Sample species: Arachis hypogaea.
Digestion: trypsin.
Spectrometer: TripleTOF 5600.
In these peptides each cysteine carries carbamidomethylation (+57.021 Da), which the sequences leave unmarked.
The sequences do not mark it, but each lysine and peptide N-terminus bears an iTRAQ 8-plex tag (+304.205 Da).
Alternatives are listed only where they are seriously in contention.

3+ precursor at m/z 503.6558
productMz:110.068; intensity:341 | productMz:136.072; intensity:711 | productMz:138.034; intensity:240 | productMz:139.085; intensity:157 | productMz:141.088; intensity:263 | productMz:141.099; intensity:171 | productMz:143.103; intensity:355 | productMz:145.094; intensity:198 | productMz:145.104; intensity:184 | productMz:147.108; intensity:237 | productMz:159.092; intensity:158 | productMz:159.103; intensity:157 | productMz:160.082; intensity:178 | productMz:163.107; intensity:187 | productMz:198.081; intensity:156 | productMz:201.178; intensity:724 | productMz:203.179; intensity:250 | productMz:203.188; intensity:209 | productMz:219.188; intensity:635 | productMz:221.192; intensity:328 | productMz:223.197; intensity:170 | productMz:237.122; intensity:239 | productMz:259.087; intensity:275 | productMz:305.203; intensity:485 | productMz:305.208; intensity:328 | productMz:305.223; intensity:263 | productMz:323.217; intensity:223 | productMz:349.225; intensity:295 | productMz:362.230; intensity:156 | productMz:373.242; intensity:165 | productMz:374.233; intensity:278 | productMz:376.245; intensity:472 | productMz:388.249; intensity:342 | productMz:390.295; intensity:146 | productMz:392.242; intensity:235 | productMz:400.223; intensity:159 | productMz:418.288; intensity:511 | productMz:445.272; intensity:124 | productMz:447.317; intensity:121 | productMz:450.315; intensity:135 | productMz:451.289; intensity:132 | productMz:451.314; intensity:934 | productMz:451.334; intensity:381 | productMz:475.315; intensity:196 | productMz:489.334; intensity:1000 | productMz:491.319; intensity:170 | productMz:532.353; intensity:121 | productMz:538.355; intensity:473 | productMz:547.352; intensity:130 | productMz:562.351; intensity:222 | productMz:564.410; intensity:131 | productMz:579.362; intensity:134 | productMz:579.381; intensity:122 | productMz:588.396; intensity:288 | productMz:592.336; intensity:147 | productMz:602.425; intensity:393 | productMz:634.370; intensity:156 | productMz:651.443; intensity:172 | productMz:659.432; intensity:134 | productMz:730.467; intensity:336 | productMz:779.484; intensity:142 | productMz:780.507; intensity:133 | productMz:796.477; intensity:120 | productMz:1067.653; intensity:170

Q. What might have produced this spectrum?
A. ALVAAGASIK (almost certain)

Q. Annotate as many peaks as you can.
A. intact tag (305.208), b1 (376.245), y1 (451.314), b2 (489.334), b3 (588.396), b4 (659.432), b5 (730.467), y5 (779.484)

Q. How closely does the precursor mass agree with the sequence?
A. -6.1 ppm, based on a calculated m/z of 503.6589.

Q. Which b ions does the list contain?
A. b1, b2, b3, b4 and b5.